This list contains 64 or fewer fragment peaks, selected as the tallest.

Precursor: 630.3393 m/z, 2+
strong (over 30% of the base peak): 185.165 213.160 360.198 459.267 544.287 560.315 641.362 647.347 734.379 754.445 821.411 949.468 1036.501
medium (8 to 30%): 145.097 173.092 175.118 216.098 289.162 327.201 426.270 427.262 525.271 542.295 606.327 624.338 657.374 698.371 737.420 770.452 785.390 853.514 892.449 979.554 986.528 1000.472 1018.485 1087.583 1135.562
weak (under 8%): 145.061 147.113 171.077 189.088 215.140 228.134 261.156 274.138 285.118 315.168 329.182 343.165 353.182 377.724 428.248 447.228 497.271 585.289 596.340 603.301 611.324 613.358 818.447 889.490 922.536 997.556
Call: TATSELIPWNK
Confidence in the match: 90%
Mods: none
Calculated mass: 1258.6558 Da
Share of listed intensity explained: 19%
Bonds covered: 8 of 10
Neutral mass: 1258.664 Da
Assigned peaks: y1 = 147.11, y2 = 261.16, y3 = 447.23, y4 = 544.29, y5 = 657.37, y6 = 770.45, y8 = 986.53, y9 = 1087.58, b2 = 173.09, b3 = 274.14, b6 = 603.30, b4-18 = 343.17, b6-18 = 585.29, b7-18 = 698.37, a2 = 145.10

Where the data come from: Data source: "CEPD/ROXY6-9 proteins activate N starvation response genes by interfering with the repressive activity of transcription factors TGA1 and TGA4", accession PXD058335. Taxonomy: Arabidopsis thaliana. Conditions of this sample: strain: Col-0; material: root; treatment: biotin 150 µM, 1 h; extract: streptavidin pull-down of biotinylated proteins. The proteins had been digested by trypsin. Instrument for these spectra: Q Exactive HF. Fragment peaks have been charge-reduced to 1+ wherever their charge could be determined.